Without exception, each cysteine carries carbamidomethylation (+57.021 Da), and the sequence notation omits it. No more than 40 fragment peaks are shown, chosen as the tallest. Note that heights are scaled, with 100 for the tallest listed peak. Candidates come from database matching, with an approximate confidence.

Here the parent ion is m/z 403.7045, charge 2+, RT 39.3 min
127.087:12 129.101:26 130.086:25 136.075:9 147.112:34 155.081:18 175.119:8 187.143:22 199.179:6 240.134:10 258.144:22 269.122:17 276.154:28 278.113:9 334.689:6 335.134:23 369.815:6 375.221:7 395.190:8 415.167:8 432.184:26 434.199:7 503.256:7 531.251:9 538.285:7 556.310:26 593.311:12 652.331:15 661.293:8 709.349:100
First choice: PGNYVEK - almost certain, 99%
Mods: none | Elemental formula: C36H55N9O12 | Precursor mass error: -3.2 ppm | Share of listed intensity explained: 79% | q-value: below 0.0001 | Species: Homo sapiens | Neutral mass: 805.394 Da
Fragment ions: 147.11 y1; 276.15 y2; 375.22 y3; 538.29 y4; 652.33 y5; 709.35 y6; 155.08 b2; 269.12 b3; 432.18 b4; 531.25 b5; 129.10 y1-H2O; 130.09 y1-NH3; 258.14 y2-H2O; 127.09 a2; 503.26 a5; 395.19 p-NH3(2+); 278.11 int NY; 335.13 int GNY; 434.20 int GNYV; 136.08 Imm-Y

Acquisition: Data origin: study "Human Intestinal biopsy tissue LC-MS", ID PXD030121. Sample source (organism): Homo sapiens. Conditions of this sample: material: colon biopsy tissue; clinical group: severe ulcerative colitis; treatment: none (no infliximab history). The protein sample was treated with trypsin for digestion. Mass spectrometer: Orbitrap Exploris 480. Fragmentation method: HCD.